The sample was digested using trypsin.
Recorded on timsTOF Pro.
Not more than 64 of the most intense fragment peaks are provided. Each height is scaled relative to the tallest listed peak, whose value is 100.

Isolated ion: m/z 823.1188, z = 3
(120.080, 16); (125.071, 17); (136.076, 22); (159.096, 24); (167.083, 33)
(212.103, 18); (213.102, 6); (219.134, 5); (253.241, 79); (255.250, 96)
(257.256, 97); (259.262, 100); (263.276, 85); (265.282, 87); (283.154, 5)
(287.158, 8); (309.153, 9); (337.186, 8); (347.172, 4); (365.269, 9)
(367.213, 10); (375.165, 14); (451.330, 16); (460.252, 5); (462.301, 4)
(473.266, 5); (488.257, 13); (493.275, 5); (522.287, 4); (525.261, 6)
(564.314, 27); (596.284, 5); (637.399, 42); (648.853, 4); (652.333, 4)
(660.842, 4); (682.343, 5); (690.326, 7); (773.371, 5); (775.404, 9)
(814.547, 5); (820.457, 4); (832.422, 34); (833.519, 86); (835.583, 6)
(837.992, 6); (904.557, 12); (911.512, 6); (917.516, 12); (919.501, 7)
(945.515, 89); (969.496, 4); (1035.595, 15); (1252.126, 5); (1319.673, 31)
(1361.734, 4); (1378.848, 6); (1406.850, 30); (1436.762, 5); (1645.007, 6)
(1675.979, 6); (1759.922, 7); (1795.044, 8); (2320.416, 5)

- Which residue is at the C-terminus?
  The residue is lysine (K).

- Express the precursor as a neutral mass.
  2466.335 Da, which is the difference m/z − 1.00728 multiplied by 3.

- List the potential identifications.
  - [TMTpro]-GMAPNGLPNYIMAPVWK[TMTpro] (confident, 99%)

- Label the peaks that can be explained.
  imm. Y = 136.08, internal PNY = 375.17, b2 = 493.28, b3 = 564.31, y2 = 637.40, internal PNYIMA = 690.33, b5 = 775.40, b6 = 832.42, y4 = 833.52, y5 = 904.56, a7 = 917.52, b7 = 945.52, y6 = 1035.60, b10 = 1319.67

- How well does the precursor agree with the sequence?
  From the calculated m/z, 823.1210, an error of -2.7 ppm follows.

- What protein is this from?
  General transcription factor 3C polypeptide 2 (I79_002580, G3GXT7), residues 333 to 349 (other genes whose proteins hold it: 1).